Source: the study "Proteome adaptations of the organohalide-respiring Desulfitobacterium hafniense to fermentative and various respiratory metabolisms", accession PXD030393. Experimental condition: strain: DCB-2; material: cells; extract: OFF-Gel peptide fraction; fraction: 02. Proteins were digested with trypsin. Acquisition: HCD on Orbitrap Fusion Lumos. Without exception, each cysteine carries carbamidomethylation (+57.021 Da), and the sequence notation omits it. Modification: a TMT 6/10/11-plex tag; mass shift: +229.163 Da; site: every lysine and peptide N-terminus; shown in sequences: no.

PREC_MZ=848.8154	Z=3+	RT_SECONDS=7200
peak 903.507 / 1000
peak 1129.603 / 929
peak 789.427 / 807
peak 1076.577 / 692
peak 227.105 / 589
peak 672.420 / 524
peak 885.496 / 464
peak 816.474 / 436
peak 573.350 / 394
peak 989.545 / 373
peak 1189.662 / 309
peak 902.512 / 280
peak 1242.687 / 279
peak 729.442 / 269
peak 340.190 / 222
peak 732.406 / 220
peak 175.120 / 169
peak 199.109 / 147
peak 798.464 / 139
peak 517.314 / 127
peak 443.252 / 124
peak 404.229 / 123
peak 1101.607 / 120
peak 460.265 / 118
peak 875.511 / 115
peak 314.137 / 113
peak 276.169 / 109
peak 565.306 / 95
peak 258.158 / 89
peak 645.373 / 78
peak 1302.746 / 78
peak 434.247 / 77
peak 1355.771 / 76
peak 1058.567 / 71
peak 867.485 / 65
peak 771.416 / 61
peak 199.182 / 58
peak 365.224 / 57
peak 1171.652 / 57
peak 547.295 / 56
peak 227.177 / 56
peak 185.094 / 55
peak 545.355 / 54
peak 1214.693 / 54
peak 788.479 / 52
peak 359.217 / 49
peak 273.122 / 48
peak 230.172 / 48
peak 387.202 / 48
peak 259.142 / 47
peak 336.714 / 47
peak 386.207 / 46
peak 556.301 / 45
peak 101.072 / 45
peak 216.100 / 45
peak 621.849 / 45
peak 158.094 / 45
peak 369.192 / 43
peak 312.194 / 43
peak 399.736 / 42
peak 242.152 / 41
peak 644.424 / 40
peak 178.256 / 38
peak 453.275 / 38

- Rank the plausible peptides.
  ETLVGSSPELLLSSIGSQIQTR (near certain)

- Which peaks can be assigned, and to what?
  903.51 [b7], 1129.60 [b9], 789.43 [y7], 1076.58 [y10], 227.11 [PE internal], 672.42 [b4], 885.50 [b7-18], 816.47 [b6], 573.35 [b3], 989.55 [y9], 1189.66 [y11], 902.51 [y8], 1242.69 [b10], 729.44 [b5], 340.19 [PEL internal], 732.41 [y6], 175.12 [y1], 199.11 [PE-28 internal], 798.46 [b6-18], 517.31 [y4], 404.23 [y3], 1101.61 [a9], 460.27 [b2], 875.51 [a7], 314.14 [SPE internal], 276.17 [y2], 258.16 [y2-18], 645.37 [y5], 1302.75 [y12], 1355.77 [b11], 1058.57 [y10-18], 771.42 [y7-18], 199.18 [LL-28 internal], 1171.65 [y11-18], 227.18 [LL internal], 185.09 [SP internal], 545.36 [a3], 1214.69 [a10], 788.48 [a6], 359.22 [b1], 273.12 [GSQ internal], 230.17 [cleaved tag], 387.20 [y3-17], 259.14 [y2-17], 386.21 [IGSQ internal], 101.07 [Imm-Q], 216.10 [SQ internal], 158.09 [y1-17], 242.15 [QI internal], 644.42 [a4], 453.28 [PELL internal]

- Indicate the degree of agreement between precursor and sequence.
  Compared with the calculated m/z (848.8076), the error amounts to +9.2 ppm.

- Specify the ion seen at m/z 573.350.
  The ion at m/z 573.350 is b3, corresponding to the first 3 residues (ETL), charge 1+.

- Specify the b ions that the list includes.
  b1, b2, b3, b4, b5, b6, b7, b9, b10 and b11.